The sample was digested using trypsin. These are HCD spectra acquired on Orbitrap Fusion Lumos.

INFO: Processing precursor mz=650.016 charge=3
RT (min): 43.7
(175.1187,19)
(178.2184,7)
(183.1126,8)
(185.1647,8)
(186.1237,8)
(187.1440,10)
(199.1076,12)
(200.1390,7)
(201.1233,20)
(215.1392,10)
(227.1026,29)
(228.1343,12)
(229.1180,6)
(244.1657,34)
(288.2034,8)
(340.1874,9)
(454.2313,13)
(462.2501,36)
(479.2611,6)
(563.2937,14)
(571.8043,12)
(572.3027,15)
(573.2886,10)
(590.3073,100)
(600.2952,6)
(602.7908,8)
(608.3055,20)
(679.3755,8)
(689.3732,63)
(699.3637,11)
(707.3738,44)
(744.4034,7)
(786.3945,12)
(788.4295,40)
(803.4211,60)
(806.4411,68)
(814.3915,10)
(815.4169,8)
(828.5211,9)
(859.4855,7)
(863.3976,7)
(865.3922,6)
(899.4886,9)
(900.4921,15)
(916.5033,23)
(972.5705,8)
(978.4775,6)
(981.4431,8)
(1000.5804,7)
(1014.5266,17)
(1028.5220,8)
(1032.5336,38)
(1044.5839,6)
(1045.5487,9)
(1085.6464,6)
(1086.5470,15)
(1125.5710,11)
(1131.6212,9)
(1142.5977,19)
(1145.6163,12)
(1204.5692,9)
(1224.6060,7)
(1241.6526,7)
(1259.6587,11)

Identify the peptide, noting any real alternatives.
EVLEHVVPELNVQC(+71.04)LR
Estimated confidence: 0.90
Also possible: none

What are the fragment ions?
175.1187 → y1
199.1076 → internal PE-CO
200.1390 → internal LN-CO
201.1233 → a2
227.1026 → internal PE
228.1343 → internal LN
229.1180 → b2
288.2034 → y2
340.1874 → internal PEL
454.2313 → internal PELN
462.2501 → y3
479.2611 → internal VLEH
563.2937 → y9-NH3(2+)
571.8043 → y9(2+)
572.3027 → y9(2+)+i
573.2886 → y4-NH3
590.3073 → y4
608.3055 → b5
679.3755 → a6
689.3732 → y5
707.3738 → b6
786.3945 → y6-NH3
788.4295 → b7-H2O
803.4211 → y6
806.4411 → b7
899.4886 → y7-NH3
916.5033 → y7
1014.5266 → b9-H2O
1028.5220 → y8-NH3
1032.5336 → b9
1045.5487 → y8
1125.5710 → y9-NH3
1142.5977 → y9
1145.6163 → b10
1241.6526 → y10
1259.6587 → b11

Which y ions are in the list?
y1, y2, y3, y4, y5, y6, y7, y8, y9 and y10.